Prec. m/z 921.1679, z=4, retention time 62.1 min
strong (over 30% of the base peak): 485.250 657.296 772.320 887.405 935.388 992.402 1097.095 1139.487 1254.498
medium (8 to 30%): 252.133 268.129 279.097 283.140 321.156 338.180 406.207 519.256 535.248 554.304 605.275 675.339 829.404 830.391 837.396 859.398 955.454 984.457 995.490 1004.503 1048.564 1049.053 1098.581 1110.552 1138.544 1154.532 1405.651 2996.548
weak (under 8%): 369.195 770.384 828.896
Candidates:
- GPQGHQGPAGPP(+15.99)GPPGPPGPPGVSGGGYDFGYDGDFYR - very low
- GPQGHQGPAGPPGPP(+15.99)GPPGPPGVSGGGYDFGYDGDFYR - very low
The doubt is over which residue is modified.
Precursor neutral mass: 3680.642 Da
Fragment assignments for the leading candidate: {"int(GPP)": 252.133, "int(GPP(+15.99))": 268.129, "int(YD)": 279.097, "b(3)": 283.140, "y(2)-NH3": 321.156, "y(2)": 338.180, "int(PGPPG)": 406.207, "y(3)": 485.250, "int(PP(+15.99)GPPG)": 519.256, "b(6)": 605.275, "y(5)": 657.296, "y(6)": 772.320, "b(19)++": 828.896, "b(19)++ 13C": 829.404, "b(9)": 830.391, "b(10)": 887.405, "y(7)": 935.388, "b(11)": 984.457, "y(8)": 992.402, "b(23)-NH3++": 995.490, "y(9)": 1139.487, "b(13)": 1154.532, "y(10)": 1254.498, "b(16)": 1405.651}

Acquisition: The sample was prepared from Homo sapiens. The proteins underwent trypsin digestion. Tandem mass spectra were obtained on LTQ Orbitrap Velos.